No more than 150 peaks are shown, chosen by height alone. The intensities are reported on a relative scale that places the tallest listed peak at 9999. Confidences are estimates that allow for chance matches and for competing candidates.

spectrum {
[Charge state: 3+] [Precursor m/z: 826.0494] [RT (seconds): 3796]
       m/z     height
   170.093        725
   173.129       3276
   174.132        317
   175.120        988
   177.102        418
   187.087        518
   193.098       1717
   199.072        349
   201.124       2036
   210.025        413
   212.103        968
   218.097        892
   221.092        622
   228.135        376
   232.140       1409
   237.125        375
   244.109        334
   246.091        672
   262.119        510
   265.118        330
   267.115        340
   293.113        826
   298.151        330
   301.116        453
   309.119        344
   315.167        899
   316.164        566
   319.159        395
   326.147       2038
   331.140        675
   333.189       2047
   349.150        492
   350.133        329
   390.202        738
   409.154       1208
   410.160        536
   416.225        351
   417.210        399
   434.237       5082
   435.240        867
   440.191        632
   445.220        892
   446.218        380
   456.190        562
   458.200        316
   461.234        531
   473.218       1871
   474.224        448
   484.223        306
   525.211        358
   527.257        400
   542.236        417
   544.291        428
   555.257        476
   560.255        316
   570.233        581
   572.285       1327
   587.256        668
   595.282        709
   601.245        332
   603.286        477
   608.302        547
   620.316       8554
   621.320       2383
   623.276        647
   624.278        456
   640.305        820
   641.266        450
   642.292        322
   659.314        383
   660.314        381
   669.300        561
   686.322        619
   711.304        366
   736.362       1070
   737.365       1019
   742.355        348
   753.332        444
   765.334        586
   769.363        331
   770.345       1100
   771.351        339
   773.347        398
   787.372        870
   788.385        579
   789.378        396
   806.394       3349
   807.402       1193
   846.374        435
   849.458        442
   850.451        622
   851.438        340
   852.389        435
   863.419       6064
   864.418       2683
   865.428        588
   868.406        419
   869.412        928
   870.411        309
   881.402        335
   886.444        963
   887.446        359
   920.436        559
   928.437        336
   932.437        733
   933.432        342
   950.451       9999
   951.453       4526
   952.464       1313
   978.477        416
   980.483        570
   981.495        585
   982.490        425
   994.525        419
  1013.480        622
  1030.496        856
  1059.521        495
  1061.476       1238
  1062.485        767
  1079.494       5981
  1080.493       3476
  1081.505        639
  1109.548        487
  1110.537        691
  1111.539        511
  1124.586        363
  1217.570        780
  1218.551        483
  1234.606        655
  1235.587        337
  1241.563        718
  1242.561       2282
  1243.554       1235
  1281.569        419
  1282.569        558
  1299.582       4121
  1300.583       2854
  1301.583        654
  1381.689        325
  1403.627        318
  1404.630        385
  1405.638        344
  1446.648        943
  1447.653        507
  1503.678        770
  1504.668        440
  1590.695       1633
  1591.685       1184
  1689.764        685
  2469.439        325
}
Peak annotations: 175.12 y1 +R | 232.14 y2 +G | 333.19 y3 +T | 434.24 y4 +T | 620.32 y5 +W | 806.39 y6 +W | 863.42 y7 +G | 950.45 y8 +S | 1079.49 y9 +E | 1242.56 y10 +Y | 1299.58 y11 +G | 1446.65 y12 +F | 1503.68 y13 +G | 1590.70 y14 +S | 1689.76 y15 +V | 201.12 b2 +SL | 315.17 b3 +N | 640.31 b6 +PNN | 787.37 b7 +F | 886.44 b8 +V | 1030.50 b10 +SG | 316.16 y3-NH3 | 416.23 y4-H2O | 417.21 y4-NH3 | 603.29 y5-NH3 | 788.39 y6-H2O | 789.38 y6-NH3 | 932.44 y8-H2O | 1061.48 y9-H2O | 1281.57 y11-H2O | 623.28 b6-NH3 | 769.36 b7-H2O | 770.35 b7-NH3 | 869.41 b8-NH3 | 1013.48 b10-NH3 | 1217.57 b12-NH3 | 173.13 a2 | 193.10 int GY-CO | 212.10 int NP | 221.09 int GY | 228.14 int LN | 244.11 int GW | 262.12 int NF | 265.12 int YE-CO | 293.11 int YE | 326.15 int NPN | 331.14 int SGW | 349.15 int SGFG | 350.13 int GYE | 440.19 int NPNN | 473.22 int PNNF | 572.29 int PNNFV | 659.31 int PNNFVS | 174.13 a2 M+1 | 435.24 y4 M+1 | 474.22 int PNNF M+1 | 621.32 y5 M+1 | 624.28 b6-NH3 M+1 | 771.35 b7-NH3 M+1 | 807.40 y6 M+1 | 864.42 y7 M+1 | 865.43 y7 M+2 | 870.41 b8-NH3 M+1 | 887.45 b8 M+1 | 933.43 y8-H2O M+1 | 951.45 y8 M+1 | 952.46 y8 M+2 | 1062.49 y9-H2O M+1 | 1080.49 y9 M+1 | 1081.51 y9 M+2 | 1243.55 y10 M+1 | 1282.57 y11-H2O M+1 | 1300.58 y11 M+1 | 1301.58 y11 M+2 | 1447.65 y12 M+1 | 1591.69 y14 M+1
Peptide: SLNPNNFVSGFGYESGWWTTGR
Probability: 99%
PTMs: none | Chemical formula: C113H154N30O34 | Theoretical neutral mass: 2475.1244 Da | Error: +0.8 ppm | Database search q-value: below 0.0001 | Neutral mass: 2475.126 Da | Order not shown by the fragments: S1-L2, P4-N6
Apparently also in the isolation window: NMYMEMLGAFAAGDK [z=2] - 246.09 b2 | 319.16 y3 | 390.20 y4 | 409.15 b3 | 461.23 y5 | 608.30 y6 | 736.36 y8 | 980.48 y10

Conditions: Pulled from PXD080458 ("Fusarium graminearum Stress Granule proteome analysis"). organism=Fusarium graminearum. Sample conditions: extract: stress granule-enriched fraction. Proteolysis: trypsin. Recorded on Q Exactive.